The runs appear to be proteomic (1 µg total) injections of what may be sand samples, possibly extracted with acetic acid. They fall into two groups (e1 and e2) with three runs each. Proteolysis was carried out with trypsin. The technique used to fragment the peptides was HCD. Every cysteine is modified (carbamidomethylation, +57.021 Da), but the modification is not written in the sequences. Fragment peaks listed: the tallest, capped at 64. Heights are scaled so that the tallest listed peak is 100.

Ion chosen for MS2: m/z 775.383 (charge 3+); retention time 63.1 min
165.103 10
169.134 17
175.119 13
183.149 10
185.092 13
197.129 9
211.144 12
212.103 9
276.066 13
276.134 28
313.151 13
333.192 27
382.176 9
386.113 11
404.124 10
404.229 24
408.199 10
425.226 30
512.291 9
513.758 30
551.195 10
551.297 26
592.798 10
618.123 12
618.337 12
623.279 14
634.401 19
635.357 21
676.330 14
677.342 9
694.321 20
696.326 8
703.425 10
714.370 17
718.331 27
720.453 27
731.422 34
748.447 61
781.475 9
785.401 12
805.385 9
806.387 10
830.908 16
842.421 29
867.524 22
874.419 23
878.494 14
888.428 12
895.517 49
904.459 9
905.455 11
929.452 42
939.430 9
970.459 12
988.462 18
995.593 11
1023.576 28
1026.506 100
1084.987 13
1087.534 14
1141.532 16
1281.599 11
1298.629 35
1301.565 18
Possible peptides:
1. NPGRPLLFQCDPSGAYFAWK | 0.99
PTMs: only the fixed ones | Calculated mass: 2323.1208 Da | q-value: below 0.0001 | Residues whose order the peaks leave open: N1-P2, G3-R4, P5-L6, A15-Y16, W19-K20
Interpreted peaks:
165.103 10 unassigned
169.134 17 unassigned
175.119 13 unassigned
183.149 10 internal PL-CO
185.092 13 internal PS
197.129 9 unassigned
211.144 12 internal PL
212.103 9 b2+
276.066 13 internal CD
276.134 28 internal FQ
313.151 13 internal PSGA
333.192 27 y2+
382.176 9 internal AYF
386.113 11 unassigned
404.124 10 internal QCD
404.229 24 y3+
408.199 10 b4-NH3+
425.226 30 b4+
512.291 9 b9++
513.758 30 y9++
551.195 10 internal FQCD
551.297 26 y4+
592.798 10 unassigned
618.123 12 unassigned
618.337 12 b6-NH3+
623.279 14 internal PSGAYF
634.401 19 internal PGRPLL
635.357 21 b6+
676.330 14 unassigned
677.342 9 unassigned
694.321 20 unassigned
696.326 8 unassigned
703.425 10 unassigned
714.370 17 unassigned
718.331 27 unassigned
720.453 27 a7+
731.422 34 b7-NH3+
748.447 61 b7+
781.475 9 unassigned
785.401 12 y6+
805.385 9 unassigned
806.387 10 unassigned
830.908 16 unassigned
842.421 29 y7+
867.524 22 a8+
874.419 23 unassigned
878.494 14 b8-NH3+
888.428 12 unassigned
895.517 49 b8+
904.459 9 unassigned
905.455 11 unassigned
929.452 42 y8+
939.430 9 unassigned
970.459 12 unassigned
988.462 18 unassigned
995.593 11 unassigned
1023.576 28 b9+
1026.506 100 y9+
1084.987 13 unassigned
1087.534 14 unassigned
1141.532 16 y10+
1281.599 11 b11-NH3+
1298.629 35 b11+
1301.565 18 y11+